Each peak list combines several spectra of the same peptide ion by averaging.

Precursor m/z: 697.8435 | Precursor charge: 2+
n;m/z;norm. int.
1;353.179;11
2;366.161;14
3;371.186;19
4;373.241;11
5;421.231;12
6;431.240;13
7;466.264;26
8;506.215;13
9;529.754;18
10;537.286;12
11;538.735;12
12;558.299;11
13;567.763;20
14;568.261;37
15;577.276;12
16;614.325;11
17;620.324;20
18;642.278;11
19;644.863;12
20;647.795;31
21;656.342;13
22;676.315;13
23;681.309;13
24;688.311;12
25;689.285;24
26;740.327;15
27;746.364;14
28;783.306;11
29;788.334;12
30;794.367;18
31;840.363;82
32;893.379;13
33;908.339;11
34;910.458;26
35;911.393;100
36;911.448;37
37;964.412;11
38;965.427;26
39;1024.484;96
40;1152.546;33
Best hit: ELQLATDNFSEK (good)
Modifications: none; Monoisotopic mass: 1393.6725 Da
Assigned peaks: [(353.179, "b3-H2O"), (371.186, "b3"), (466.264, "b4-H2O"), (537.286, "b5-H2O"), (567.763, "y10-H2O++"), (568.261, "y10-NH3++"), (656.342, "b6"), (840.363, "y7"), (893.379, "y8-H2O"), (911.393, "y8"), (1024.484, "y9"), (1152.546, "y10")]

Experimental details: This one is from Zea mays. Which fragmentation method? CID.